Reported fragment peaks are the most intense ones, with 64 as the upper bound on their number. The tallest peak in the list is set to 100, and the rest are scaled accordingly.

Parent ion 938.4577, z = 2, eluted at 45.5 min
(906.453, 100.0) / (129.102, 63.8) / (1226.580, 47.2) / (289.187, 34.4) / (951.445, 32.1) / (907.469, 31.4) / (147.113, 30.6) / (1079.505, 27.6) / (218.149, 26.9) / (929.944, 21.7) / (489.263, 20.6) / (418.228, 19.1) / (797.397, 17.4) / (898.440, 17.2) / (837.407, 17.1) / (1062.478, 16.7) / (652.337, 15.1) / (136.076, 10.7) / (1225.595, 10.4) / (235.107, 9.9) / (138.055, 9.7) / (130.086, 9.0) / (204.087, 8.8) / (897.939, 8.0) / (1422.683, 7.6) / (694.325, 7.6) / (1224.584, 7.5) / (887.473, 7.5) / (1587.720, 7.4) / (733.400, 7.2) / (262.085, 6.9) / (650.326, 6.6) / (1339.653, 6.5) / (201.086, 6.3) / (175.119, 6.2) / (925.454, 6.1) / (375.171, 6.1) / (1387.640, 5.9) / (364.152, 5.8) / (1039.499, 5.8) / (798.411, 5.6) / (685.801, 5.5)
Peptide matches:
1. KFNM(ox)LFQNGQYAEAAK [0.99]
Modified residues: oxidation on M4 | Calculated mass: 1874.8985 Da | Share of listed intensity explained: 86% | Backbone bonds with an ion: 11 of 15 | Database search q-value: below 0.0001 | Protein: Clathrin heavy chain (100114717, A0A7M7LK07) | Observed mass: 1874.901 Da
Ion assignments: 129.102 (y1-18), 130.086 (y1-17), 136.076 (imm(Y)), 147.113 (y1), 201.086 (internal AE), 218.149 (y2), 235.107 (internal YA), 262.085 (internal NM(ox)), 289.187 (y3), 364.152 (internal YAE), 375.171 (internal NM(ox)L), 418.228 (y4), 489.263 (y5), 650.326 (b5), 652.337 (y6), 685.801 (b11-17(2+)), 694.325 (b11(2+)), 733.400 (b6-64), 797.397 (b6), 837.407 (y8), 906.453 (parent-64(2+)), 925.454 (b7), 929.944 (parent-17(2+)), 951.445 (y9), 1039.499 (b8), 1062.478 (y10-17), 1079.505 (y10), 1224.584 (b10), 1225.595 (b10 iso1), 1226.580 (y11), 1339.653 (y12), 1387.640 (b11), 1587.720 (b13)

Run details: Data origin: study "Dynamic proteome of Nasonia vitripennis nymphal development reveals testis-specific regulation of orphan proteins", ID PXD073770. Biological source: Nasonia vitripennis. Protein cleavage by trypsin. Note that the instrument was Q Exactive HF.